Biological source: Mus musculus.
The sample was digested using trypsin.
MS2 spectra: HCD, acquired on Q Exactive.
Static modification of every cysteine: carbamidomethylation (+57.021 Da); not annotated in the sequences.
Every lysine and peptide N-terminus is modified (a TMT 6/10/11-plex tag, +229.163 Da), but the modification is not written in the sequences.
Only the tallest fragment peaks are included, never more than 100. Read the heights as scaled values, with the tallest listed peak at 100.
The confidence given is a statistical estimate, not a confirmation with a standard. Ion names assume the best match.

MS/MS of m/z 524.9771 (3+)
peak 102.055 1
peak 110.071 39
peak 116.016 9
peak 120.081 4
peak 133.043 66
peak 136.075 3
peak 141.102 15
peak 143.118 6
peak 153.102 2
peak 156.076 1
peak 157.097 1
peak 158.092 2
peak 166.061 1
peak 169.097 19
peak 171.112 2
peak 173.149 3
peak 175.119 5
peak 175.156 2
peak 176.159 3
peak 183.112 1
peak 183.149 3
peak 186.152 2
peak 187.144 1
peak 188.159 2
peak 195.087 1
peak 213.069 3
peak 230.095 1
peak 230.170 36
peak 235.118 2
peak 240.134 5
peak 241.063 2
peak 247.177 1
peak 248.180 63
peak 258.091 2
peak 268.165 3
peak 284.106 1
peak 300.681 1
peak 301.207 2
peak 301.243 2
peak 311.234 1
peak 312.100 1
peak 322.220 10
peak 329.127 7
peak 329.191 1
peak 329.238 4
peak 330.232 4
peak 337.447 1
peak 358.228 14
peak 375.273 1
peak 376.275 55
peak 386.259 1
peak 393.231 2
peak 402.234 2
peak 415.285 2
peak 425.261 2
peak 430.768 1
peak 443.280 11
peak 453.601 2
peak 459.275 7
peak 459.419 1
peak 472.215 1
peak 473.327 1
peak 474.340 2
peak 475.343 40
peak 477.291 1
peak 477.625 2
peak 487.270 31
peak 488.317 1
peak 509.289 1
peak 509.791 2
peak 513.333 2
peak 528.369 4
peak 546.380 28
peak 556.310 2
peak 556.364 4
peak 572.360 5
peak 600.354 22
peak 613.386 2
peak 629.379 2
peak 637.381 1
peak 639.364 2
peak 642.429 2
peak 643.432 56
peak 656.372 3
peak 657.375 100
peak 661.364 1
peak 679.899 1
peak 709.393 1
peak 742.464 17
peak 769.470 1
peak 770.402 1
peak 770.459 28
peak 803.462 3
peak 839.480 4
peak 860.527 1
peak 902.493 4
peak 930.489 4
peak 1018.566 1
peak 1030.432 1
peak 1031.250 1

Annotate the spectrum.
E immonium 102.055
C(cam) immonium 133.043
internal PA-CO 141.102
internal LG-CO 143.118
internal PA 169.097
internal LG 171.112
internal CP-CO 230.095
cleaved tag 230.170
internal CP 258.091
internal PAV 268.165
y(4)^2+ 322.220
internal CPA 329.127
a(1) 330.232
b(1) 358.228
y(1) 376.275
y(5)^2+ 402.234
a(2) 459.275
y(2) 475.343
b(2) 487.270
y(3)-H2O 528.369
y(3) 546.380
a(3) 572.360
b(3) 600.354
a(4) 629.379
b(4)-H2O 639.364
y(4) 643.432
b(4) 657.375
a(5) 742.464
b(5) 770.459
y(5) 803.462
a(6) 902.493
b(6) 930.489

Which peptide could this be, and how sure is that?
QELGICPAVK
How sure: secure, 99%
Other possibilities: -

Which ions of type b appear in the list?
b1, b2, b3, b4, b5 and b6.

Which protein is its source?
Multifunctional protein CAD (Cad, B2RQC6), residues 892 to 901.